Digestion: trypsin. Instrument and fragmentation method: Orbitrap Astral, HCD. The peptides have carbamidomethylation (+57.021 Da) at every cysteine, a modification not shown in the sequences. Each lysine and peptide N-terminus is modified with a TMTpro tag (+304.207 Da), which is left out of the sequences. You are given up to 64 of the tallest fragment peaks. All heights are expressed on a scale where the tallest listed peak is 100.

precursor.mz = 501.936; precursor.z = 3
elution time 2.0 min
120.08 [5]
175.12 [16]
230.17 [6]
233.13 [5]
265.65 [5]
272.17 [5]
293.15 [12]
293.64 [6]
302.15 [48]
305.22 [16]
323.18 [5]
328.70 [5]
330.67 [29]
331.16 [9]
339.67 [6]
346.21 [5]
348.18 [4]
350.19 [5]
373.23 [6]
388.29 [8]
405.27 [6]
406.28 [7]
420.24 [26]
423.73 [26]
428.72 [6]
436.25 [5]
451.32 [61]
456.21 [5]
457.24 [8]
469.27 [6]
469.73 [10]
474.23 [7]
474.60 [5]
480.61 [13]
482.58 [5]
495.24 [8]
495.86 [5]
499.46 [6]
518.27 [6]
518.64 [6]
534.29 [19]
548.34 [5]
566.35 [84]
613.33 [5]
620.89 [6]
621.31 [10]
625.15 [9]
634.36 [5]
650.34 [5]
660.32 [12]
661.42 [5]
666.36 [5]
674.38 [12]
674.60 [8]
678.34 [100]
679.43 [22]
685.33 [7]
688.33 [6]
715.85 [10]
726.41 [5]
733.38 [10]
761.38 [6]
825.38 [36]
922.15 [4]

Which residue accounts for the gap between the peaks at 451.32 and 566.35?
They sit 115.03 apart, and that matches aspartate (D) (residue mass 115.03).

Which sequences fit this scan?
#1 DNSGM(ox)IDK (99%)

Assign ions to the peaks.
y1 (451.32), y2 (566.35), y3 (679.43), b1 (420.24), b2 (534.29), b3 (621.31), b4 (678.34), b5 (825.38), y2-H2O (548.34), y3-H2O (661.42), b4-H2O (660.32), a4 (650.34), parent-CH4SO+++ (480.61)

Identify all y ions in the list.
y1, y2 and y3.

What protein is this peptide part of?
Programmed cell death protein 6 (PDCD6, O75340), residues 105 to 112.

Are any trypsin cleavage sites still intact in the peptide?
No site was missed.

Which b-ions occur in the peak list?
b1, b2, b3, b4 and b5.